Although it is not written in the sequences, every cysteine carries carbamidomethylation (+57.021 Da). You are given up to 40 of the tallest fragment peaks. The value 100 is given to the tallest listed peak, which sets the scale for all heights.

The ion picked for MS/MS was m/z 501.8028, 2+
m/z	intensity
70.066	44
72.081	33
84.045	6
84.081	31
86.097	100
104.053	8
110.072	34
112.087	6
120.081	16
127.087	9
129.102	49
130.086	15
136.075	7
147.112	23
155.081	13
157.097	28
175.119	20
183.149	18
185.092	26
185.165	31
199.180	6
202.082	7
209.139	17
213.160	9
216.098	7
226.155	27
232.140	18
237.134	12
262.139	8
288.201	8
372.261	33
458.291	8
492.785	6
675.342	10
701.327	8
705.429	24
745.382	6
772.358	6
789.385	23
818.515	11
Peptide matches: {"SPIGYLPKK": "very high"}
Modifications: none | Chemical formula: C48H79N11O12 | Precursor error: +0.1 ppm | Matched intensity: 55% | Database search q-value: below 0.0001 | Protein match: phosphoenolpyruvate carboxykinase (GTP) (DPMN_174514, A0A9D4E6I1) | Residues: 574-582 | Species: Dreissena polymorpha | Order not shown by the fragments: G4-L6, P7-K8
What each peak is: y1 (147.112) | y3 (372.261) | y6 (705.429) | y7 (818.515) | y8²⁺ (458.291) | b2 (185.092) | y1-H2O (129.102) | y1-NH3 (130.086) | a2 (157.097) | internal-PK (226.155) | P immonium (70.066) | K-NH3 immonium (84.081) | L/I immonium (86.097) | Y immonium (136.075)

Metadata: This sample is of Dreissena polymorpha origin. The proteins were cleaved with trypsin. The instrument in this experiment was Q Exactive.